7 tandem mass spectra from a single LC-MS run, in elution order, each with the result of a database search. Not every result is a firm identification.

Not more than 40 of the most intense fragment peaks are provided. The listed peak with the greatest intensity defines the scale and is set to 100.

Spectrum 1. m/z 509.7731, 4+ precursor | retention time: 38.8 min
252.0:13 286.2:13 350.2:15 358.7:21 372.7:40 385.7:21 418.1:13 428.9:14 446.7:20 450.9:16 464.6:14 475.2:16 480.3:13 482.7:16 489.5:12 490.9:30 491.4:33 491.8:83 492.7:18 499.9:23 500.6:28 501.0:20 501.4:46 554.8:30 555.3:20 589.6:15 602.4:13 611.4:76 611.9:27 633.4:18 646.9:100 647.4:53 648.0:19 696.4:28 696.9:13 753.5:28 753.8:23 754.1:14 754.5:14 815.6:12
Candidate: RNM[Oxidation]INVALNN[Deamidated]GTLQHPVK (favoured, 65%); alternatively RNM[Oxidation]INVALN[Deamidated]NGTLQHPVK (outside chance, 15%); alternatively RNM[Oxidation]INVALNNGTLQ[Deamidated]HPVK (outside chance, 10%)
The fragments leave the site open.
What each peak is (best match):
mz,ion
480.3,y4
554.8,y10++
611.4,y11++
646.9,y12++
696.4,y13++
753.5,y14++
589.6,y16+++
418.1,b3
372.7,b6++
815.6,b7

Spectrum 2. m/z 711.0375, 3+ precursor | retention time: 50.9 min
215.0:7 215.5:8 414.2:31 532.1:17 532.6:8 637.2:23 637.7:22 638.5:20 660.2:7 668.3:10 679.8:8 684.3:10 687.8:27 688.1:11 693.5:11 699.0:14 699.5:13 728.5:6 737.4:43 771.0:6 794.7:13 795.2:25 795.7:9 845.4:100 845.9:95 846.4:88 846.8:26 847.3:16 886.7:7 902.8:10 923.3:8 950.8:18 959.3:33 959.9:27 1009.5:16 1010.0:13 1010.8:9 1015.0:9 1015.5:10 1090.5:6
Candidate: ITNITDVTPIPHN[Deamidated]GC[Carbamidomethyl]RPPK (uncertain, 40%)
What each peak is:
mz,ion
532.1,y9++
637.2,y11++
687.8,y12++
737.4,y13++
795.2,y14++
845.4,y15++
959.3,y17++
1009.5,y18++
215.0,b2
728.5,y13-H2O++
414.2,a4

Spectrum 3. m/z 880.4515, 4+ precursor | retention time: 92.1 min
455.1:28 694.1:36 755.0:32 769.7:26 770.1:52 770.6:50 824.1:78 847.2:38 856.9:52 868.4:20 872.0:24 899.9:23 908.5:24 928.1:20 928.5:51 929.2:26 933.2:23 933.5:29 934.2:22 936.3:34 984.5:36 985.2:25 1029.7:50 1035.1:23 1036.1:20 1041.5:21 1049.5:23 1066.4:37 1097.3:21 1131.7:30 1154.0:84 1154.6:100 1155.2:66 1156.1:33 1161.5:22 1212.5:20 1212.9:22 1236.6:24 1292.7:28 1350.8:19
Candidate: unidentified

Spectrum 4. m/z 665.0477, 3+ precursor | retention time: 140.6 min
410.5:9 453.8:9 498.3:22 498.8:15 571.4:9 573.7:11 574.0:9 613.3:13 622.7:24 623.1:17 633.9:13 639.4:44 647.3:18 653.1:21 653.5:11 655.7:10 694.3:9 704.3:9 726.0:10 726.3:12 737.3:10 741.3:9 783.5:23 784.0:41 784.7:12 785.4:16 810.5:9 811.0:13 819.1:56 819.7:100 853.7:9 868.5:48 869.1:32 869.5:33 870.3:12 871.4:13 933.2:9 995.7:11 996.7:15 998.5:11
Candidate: none found

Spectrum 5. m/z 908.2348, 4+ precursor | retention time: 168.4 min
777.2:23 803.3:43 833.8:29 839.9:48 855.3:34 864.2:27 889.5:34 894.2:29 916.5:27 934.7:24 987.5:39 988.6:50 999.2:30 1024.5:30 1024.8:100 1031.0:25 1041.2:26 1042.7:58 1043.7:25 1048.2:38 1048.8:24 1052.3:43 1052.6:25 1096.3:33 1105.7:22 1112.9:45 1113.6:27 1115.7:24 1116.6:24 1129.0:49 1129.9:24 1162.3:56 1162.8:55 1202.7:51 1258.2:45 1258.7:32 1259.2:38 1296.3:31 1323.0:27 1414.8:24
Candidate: VAGEALSRPVVSDGLVLIHTSN[Deamidated]GQLQALNEADGAVK (outside chance, 30%)
What each peak is:
mz,ion
803.3,y8
916.5,y9
987.5,y10
1115.7,y11
889.5,b18++
1258.2,b25++
1024.5,b30+++
1048.2,b31+++
1162.3,b35+++

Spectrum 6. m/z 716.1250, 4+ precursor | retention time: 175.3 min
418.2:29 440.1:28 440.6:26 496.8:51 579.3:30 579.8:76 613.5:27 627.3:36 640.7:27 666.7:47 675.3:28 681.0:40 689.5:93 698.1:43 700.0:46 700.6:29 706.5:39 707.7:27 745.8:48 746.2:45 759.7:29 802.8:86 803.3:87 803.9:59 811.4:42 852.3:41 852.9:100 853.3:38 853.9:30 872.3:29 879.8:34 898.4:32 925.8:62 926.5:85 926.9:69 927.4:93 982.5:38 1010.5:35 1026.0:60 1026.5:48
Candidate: ARADVVVVSIFVNPM[Oxidation]QFDRPEDLAR at M+1 (probable, 90%)
What each peak is:
mz,ion
700.6,y6
745.8,y12++
803.3,y13++
852.9,y14++
925.8,y15++
982.5,y16++
1026.0,y17++
1010.5,b10
579.3,b11++
872.3,b16++

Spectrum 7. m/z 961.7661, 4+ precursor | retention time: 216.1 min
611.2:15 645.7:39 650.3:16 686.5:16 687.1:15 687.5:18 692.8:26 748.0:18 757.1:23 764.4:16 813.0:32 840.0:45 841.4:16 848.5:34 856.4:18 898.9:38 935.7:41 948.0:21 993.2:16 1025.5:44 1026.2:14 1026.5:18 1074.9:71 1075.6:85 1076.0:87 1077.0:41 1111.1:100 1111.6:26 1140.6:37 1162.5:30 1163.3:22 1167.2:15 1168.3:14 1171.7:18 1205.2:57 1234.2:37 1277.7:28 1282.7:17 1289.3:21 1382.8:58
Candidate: VINVIN[Deamidated]GKTDTLLEIAVLPLDSYAKPDIEANYQGR (uncertain, 45%); alternatively VIN[Deamidated]VINGKTDTLLEIAVLPLDSYAKPDIEANYQGR (outside chance, 10%)
The fragments leave the site open.
What each peak is (best match):
mz,ion
1162.5,y10
1025.5,y18++
1074.9,y19++
1167.2,y21++
1140.6,y31+++
1382.8,b13
813.0,b15++
848.5,b16++
1277.7,b24++
1205.2,b33+++
1163.3,y10 M+1

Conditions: Organism of origin: Escherichia coli. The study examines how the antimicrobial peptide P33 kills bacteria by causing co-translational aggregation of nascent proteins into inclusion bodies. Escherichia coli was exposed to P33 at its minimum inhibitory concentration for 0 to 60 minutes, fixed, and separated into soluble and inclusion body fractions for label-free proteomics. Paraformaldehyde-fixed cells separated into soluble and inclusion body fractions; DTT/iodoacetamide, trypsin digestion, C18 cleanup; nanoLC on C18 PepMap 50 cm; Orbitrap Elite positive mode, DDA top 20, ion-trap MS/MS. Conditions of this sample: material: cells. Protease: trypsin. Instrument for these spectra: LTQ Orbitrap Elite. MS2 resolution: low (0.5 m/z tolerance).